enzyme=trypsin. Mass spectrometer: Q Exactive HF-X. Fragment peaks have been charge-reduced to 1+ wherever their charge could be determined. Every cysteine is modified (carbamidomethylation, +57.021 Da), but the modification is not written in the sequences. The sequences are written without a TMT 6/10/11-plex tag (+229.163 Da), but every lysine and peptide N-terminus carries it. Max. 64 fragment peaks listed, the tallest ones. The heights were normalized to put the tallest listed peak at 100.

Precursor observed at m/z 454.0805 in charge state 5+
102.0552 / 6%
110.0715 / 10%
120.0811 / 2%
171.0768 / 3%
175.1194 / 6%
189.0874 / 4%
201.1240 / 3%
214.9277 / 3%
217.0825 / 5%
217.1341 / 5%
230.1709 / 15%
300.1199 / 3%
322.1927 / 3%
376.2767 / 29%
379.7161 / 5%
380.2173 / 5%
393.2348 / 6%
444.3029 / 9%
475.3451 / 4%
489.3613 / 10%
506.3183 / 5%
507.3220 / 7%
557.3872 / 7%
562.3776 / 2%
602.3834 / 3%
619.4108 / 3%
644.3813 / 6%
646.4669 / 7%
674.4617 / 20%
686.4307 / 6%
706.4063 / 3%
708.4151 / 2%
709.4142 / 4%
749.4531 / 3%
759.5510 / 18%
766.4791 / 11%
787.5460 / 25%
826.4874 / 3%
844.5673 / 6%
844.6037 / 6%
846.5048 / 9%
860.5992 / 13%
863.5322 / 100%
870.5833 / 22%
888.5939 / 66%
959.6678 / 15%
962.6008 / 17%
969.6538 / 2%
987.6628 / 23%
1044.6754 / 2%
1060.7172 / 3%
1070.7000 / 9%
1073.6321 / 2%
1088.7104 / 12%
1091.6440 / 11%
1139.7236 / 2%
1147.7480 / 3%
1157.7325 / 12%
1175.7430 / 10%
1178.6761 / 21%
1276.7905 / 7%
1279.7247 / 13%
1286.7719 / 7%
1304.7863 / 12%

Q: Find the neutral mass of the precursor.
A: M = (m/z − 1.00728) × 5 = 2265.366 Da.

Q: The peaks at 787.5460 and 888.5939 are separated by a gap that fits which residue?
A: Observed 101.0479, residue mass 101.0477, matched to threonine (T).

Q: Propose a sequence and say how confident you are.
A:
1) SKITVTSEVPFSKR (0.99)

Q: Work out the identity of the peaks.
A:
  863.5322 y_5
  888.5939 b_4
  787.5460 b_3
  987.6628 b_5
  870.5833 b_4-H2O
  1178.6761 y_8
  674.4617 b_2
  759.5510 a_3
  962.6008 y_6
  959.6678 a_5
  230.1709 tag ion
  1279.7247 y_9
  860.5992 a_4
  1157.7325 b_7-H2O
  1088.7104 b_6
  1304.7863 b_8
  766.4791 y_4
  1091.6440 y_7
  1175.7430 b_7
  846.5048 y_5-NH3
  1070.7000 b_6-H2O
  1276.7905 a_8
  1286.7719 b_8-H2O
  646.4669 a_2
  175.1194 y_1
  102.0552 imm E
  644.3813 b_8-NH3^2
  217.0825 int. SE
  189.0874 int. TS
  602.3834 y_3-NH3
  1147.7480 a_7
  619.4108 y_3
  171.0768 int. TS-H2O
  201.1240 int. TV
  749.4531 y_4-NH3
  1060.7172 a_6
  1073.6321 y_7-H2O
  969.6538 b_5-H2O
  120.0811 imm F